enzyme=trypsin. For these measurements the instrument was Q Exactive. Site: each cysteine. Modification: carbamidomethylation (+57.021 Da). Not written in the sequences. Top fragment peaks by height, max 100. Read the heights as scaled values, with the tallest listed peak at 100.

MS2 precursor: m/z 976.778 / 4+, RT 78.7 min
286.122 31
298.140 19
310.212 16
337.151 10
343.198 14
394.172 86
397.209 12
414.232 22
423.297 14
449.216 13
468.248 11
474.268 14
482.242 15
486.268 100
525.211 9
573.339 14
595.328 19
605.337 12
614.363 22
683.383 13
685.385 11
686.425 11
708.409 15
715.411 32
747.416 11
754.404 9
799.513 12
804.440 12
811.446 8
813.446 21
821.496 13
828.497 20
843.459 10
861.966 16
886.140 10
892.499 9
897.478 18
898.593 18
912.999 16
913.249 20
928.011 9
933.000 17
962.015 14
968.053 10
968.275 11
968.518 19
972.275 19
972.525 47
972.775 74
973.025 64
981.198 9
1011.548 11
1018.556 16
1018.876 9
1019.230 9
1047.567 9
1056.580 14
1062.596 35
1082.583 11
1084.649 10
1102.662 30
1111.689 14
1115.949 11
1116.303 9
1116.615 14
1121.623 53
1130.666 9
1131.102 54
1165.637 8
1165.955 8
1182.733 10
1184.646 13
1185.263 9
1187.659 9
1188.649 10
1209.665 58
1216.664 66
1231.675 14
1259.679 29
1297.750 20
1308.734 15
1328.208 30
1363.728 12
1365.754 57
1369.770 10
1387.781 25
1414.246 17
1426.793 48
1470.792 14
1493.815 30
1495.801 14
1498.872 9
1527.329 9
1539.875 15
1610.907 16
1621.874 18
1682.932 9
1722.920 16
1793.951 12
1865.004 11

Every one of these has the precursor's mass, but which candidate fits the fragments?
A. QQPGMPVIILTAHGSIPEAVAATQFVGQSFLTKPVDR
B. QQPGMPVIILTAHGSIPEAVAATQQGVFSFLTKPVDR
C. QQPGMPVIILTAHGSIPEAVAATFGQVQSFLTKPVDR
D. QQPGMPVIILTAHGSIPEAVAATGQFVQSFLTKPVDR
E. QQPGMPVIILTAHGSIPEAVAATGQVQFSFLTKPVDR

Choice B, QQPGMPVIILTAHGSIPEAVAATQQGVFSFLTKPVDR. b and y ions matched in the spectrum: 28 for A, 32 for B, 26 for C, 26 for D and 28 for E.

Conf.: very high, 99%
Peak identities: 286.122 int(PGM); 298.140 int(PEA); 310.212 int(PVI); 337.151 b3-17; 343.198 int(VAAT); 394.172 b4-17; 397.209 int(PEAV); 423.297 int(PVII); 468.248 int(PEAVA); 482.242 int(PGMPV); 486.268 y4; 525.211 b5-17; 595.328 int(PGMPVI); 605.337 y10^2; 614.363 y5; 683.383 y12^2; 715.411 y6; 747.416 y13^2; 754.404 y21^3; 811.446 y14^2; 813.446 b16-18^2; 828.497 y7; 861.966 y15^2; 897.478 y16^2; 933.000 y17^2; 962.015 b19-18^2; 972.275 p-18^4; 972.525 p-17^4; 972.775 p-17^4 M+1; 973.025 p-17^4 M+2; 1011.548 b20-18^2; 1018.556 y29^3; 1018.876 y29^3 M+1; 1047.567 b21-17^2; 1062.596 y9; 1082.583 y20^2; 1121.623 y32^3; 1131.102 y21^2; 1209.665 y10; 1216.664 y35^3; 1259.679 y24^2; 1308.734 y11; 1328.208 y25^2; 1363.728 y26^2; 1365.754 y12; 1414.246 y27^2; 1470.792 y28^2; 1493.815 y13; 1527.329 y29^2; 1621.874 y14; 1722.920 y15; 1793.951 y16; 1865.004 y17